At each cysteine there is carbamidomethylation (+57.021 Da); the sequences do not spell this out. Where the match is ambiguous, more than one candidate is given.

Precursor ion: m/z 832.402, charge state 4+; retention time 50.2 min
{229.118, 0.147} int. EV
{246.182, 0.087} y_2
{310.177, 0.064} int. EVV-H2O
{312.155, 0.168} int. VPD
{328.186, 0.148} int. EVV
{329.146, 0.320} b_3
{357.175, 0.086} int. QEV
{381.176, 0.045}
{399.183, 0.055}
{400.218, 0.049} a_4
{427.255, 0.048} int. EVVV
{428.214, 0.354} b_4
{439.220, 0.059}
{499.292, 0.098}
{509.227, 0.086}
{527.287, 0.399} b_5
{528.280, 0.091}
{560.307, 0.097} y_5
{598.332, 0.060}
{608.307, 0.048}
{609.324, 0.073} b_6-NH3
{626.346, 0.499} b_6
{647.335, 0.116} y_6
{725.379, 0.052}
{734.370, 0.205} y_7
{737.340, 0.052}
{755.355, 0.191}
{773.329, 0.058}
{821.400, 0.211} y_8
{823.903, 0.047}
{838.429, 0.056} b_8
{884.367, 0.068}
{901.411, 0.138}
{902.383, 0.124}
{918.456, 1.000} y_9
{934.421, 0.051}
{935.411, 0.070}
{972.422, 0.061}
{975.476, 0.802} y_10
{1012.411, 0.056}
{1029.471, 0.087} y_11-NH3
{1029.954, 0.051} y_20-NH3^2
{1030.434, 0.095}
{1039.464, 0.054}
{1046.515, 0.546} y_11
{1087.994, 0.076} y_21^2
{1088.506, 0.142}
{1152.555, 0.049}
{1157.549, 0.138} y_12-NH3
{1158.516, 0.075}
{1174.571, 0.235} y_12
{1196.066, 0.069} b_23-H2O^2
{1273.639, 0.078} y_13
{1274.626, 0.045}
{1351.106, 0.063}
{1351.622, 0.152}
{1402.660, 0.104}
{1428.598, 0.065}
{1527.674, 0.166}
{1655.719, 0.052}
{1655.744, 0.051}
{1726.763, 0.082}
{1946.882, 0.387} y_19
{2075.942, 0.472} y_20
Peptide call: AQEVVVPDVSQVEGEDDKEVQAGPSSSGQEVK
Match confidence: 99%
Could also be: none close
Mods: none | Formula: C138H224N38O57 | Calculated monoisotopic mass: 3325.5798 Da | Share of listed intensity explained: 72% | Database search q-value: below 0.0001 | Order taken from the database: A1-E3, P7-D8, V9-Q11, G14-E19, G28-E30, V31-K32

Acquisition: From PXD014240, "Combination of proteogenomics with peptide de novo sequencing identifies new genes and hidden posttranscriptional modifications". The biological source of the sample is Sordaria macrospora. Recorded for this sample: strain: R19027 (wild type); genotype: wild type; genome: PRJNA391581; material: mycelium; time: 7 days; medium: BMM liquid medium; method: trypsin digestion, pH 8. Proteolysis was carried out with trypsin.